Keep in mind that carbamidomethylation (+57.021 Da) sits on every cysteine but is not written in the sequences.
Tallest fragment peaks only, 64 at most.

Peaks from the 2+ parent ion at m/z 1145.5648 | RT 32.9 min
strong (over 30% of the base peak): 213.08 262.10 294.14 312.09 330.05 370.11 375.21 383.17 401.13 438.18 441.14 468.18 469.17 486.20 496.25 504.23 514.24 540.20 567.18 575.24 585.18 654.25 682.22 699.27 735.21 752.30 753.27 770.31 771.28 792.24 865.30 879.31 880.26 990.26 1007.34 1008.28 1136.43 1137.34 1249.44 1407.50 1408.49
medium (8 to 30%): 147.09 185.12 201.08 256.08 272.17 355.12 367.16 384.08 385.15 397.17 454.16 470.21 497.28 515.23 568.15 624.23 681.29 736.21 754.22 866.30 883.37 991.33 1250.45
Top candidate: ETVALANAISALEQSGCAEIDK
Probability correct: 99%
Modified residues: only the fixed ones
Mass error: -0.3 ppm
Explained intensity: 65%
Cleavages seen: 17 of 21
Protein's organism: Drosophila melanogaster
Precursor neutral mass: 2289.115 Da
Residues whose order the peaks leave open: E1-V3, S10-A11, L12-E13
Peak identities:
- 770.31: b8
- 312.09: b3-H2O
- 401.13: b4
- 496.25: b5-H2O
- 879.31: y8
- 752.30: b8-H2O
- 383.17: b4-H2O
- 567.18: b6-H2O
- 792.24: y7
- 1007.34: y9
- 771.28: b8 M+1
- 735.21: y6
- 262.10: y2
- 330.05: b3
- 375.21: y3
- 682.22: b7-NH3
- 514.24: b5
- 486.20: a5 or y4-H2O
- 504.23: y4
- 585.18: b6
- 880.26: y8 M+1
- 213.08: b2-H2O
- 575.24: y5
- 1407.50: y13
- 1008.28: y9 M+1
- 1249.44: y11
- 699.27: b7
- 883.37: b9
- 736.21: y6 M+1
- 497.28: b5-H2O M+1
- 1250.45: y11 M+1
- 681.29: b7-H2O
- 147.09: y1
- 384.08: b4-H2O M+1
- 568.15: b6-H2O M+1

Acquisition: The study's record names Drosophila melanogaster and Homo sapiens. The protein sample was treated with trypsin for digestion. The spectra were recorded on Orbitrap Fusion. Fragment masses are of low resolution, good to about 0.5 m/z.